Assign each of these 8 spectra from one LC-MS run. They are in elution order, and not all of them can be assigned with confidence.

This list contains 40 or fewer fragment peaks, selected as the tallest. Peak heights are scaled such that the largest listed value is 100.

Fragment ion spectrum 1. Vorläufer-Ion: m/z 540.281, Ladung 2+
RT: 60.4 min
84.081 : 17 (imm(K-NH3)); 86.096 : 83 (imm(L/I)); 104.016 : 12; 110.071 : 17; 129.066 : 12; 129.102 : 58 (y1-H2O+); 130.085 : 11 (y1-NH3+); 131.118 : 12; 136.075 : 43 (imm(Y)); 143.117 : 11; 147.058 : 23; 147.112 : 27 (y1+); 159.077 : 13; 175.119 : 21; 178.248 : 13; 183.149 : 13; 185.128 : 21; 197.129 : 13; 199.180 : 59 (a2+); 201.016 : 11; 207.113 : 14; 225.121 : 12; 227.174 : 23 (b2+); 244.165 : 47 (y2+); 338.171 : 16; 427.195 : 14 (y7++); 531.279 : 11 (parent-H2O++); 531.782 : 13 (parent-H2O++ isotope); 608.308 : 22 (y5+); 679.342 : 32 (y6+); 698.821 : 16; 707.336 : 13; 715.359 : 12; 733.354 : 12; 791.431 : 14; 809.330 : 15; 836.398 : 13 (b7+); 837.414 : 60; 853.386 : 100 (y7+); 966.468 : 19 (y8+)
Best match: ILC[+71.0371]AYNSPK
Chance of being right: 0.90
Measured neutral mass: 1078.547 Da

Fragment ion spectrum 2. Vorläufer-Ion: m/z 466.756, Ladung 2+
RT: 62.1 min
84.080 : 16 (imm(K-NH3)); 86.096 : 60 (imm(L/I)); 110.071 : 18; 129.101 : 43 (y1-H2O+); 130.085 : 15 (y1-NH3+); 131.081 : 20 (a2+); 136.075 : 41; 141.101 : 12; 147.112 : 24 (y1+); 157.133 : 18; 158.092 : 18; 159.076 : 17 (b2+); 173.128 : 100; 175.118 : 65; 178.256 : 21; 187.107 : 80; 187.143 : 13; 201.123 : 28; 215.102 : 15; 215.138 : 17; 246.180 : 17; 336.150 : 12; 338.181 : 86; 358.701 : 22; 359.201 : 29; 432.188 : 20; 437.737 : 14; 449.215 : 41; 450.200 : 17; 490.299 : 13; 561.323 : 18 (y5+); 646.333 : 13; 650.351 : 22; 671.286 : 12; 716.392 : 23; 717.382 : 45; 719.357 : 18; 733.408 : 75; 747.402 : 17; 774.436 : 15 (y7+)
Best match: SANVLDVSK
Chance of being right: 0.90
Formula: C39H69N11O15
Intensity explained: 20%
Measured neutral mass: 931.497 Da

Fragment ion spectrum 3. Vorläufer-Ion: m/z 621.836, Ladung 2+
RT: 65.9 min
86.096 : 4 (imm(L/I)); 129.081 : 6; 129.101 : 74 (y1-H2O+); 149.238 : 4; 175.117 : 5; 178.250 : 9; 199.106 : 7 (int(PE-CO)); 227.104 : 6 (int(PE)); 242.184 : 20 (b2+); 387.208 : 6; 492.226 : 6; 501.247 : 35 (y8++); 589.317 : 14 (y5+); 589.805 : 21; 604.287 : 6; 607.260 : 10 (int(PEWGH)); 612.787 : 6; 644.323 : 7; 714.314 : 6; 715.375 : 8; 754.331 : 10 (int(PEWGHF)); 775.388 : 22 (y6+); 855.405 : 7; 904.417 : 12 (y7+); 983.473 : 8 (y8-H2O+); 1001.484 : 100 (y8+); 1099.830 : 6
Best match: LKPEWGHFTK
Chance of being right: 0.90
Formula: C60H87N15O14
Intensity explained: 76%
Measured neutral mass: 1241.657 Da

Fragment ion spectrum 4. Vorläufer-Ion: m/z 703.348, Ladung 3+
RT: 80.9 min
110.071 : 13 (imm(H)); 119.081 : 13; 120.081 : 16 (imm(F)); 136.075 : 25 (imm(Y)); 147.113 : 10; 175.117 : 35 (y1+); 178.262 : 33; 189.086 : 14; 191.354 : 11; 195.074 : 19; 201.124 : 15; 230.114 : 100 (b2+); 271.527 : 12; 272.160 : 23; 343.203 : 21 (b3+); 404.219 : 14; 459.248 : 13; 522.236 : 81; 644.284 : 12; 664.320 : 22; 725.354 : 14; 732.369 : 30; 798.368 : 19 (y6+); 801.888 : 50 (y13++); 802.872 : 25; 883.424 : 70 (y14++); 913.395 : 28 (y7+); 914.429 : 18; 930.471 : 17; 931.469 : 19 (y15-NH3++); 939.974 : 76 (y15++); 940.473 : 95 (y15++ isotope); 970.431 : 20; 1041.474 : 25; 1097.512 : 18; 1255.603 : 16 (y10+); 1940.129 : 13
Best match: TQLYFEATLKDEHDLER
Chance of being right: 0.90
Formula: C93H142N24O32
Intensity explained: 55%
Measured neutral mass: 2107.022 Da

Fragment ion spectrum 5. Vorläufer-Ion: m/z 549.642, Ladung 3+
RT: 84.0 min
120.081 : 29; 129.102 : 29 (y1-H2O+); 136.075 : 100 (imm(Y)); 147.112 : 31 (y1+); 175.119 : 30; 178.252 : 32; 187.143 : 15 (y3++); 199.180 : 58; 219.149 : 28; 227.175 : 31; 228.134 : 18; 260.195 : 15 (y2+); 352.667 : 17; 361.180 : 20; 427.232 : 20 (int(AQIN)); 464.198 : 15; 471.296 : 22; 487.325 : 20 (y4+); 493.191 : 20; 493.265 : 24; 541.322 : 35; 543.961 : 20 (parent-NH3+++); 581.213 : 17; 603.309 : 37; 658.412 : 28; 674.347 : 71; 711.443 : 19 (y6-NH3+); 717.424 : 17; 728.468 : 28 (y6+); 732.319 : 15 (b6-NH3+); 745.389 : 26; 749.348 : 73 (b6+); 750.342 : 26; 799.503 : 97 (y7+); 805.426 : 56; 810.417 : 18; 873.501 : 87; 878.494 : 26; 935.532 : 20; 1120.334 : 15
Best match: IKDDNYVAQINILK
Chance of being right: 0.99
Formula: C74H123N19O23
Intensity explained: 37%
Measured neutral mass: 1645.904 Da

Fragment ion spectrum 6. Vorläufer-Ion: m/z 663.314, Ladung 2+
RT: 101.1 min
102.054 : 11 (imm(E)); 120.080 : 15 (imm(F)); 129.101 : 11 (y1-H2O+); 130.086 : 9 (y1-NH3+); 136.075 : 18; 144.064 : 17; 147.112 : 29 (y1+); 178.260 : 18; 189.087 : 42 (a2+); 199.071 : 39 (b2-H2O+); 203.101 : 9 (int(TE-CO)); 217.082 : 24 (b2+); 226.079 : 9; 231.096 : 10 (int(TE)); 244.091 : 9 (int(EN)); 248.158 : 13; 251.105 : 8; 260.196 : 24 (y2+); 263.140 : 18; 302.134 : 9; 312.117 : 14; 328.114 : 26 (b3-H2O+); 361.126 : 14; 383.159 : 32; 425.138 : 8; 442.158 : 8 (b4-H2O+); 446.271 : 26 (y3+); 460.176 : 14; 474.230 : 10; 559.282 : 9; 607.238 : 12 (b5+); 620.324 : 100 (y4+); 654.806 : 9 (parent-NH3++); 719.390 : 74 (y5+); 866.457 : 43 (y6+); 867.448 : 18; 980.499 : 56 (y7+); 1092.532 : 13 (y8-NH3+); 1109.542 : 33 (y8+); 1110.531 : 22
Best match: DTENFVC[+71.0371]WLK
Chance of being right: 0.90
Measured neutral mass: 1324.613 Da

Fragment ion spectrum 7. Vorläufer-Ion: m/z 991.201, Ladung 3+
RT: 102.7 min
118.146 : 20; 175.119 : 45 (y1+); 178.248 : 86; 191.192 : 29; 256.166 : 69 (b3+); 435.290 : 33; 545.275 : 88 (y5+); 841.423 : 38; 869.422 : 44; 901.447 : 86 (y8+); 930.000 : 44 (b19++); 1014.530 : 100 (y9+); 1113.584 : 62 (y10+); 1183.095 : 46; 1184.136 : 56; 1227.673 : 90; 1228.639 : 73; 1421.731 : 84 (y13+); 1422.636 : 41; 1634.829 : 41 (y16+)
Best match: GVVLTHYNIVAGIGGVGHNVIGWIGPTDR
Chance of being right: 0.90
Formula: C135H211N39O37
Intensity explained: 53%
Measured neutral mass: 2970.581 Da

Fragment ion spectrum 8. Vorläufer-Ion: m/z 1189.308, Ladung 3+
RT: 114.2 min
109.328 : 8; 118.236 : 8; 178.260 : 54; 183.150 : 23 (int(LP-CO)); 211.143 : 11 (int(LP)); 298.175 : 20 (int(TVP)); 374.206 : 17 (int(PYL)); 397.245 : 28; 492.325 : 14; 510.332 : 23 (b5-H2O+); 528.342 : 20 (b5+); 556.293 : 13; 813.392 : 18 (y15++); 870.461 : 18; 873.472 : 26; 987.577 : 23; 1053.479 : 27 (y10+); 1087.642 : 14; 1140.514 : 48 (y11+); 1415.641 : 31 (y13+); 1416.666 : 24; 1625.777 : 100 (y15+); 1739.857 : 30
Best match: ILTTVPYLITAVDINSILPIFQSGFTDASDNVK
Chance of being right: 0.60
Measured neutral mass: 3564.902 Da

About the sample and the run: Experimental condition: organism: Saccharomyces cerevisiae. Protease used: trypsin. The method of fragmentation was HCD.